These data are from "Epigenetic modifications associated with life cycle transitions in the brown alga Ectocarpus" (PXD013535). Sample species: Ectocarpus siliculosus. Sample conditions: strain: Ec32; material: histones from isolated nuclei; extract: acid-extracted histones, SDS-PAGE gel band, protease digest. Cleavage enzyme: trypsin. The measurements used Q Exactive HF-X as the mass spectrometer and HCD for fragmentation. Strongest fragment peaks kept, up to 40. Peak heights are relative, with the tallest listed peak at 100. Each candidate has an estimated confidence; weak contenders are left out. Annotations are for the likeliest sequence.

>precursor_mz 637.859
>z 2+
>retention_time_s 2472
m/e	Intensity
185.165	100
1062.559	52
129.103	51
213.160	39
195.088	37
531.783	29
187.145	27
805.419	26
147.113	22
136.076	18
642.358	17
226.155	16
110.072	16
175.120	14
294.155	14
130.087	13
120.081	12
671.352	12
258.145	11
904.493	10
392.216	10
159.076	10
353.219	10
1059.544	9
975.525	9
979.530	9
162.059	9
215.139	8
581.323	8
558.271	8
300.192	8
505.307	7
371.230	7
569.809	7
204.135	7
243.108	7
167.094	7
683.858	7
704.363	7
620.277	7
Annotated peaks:
- 147.113: y1 +K
- 204.135: y2 +G
- 392.216: y4 +ST
- 642.358: y6 +HL
- 805.419: y7 +Y
- 904.493: y8 +V
- 975.525: y9 +A
- 1062.559: y10 +S
- 531.783: y10++
- 581.323: y11++ +V
- 213.160: b2 +LV
- 300.192: b3 +S
- 371.230: b4 +A
- 129.103: y1-H2O
- 130.087: y1-NH3
- 353.219: b4-H2O
- 185.165: a2
- 159.076: int. SA
- 258.145: int. VSA
- 110.072: immonium H
- 136.076: immonium Y
Candidate sequences:
1) LVSAVYHLSTGK, very strong, 99%
Modified residues: none
Monoisotopic mass: 1273.7030 Da
Backbone bonds with an ion: 9 of 11
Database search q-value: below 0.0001
Protein's organism: Ectocarpus siliculosus
Neutral mass: 1273.703 Da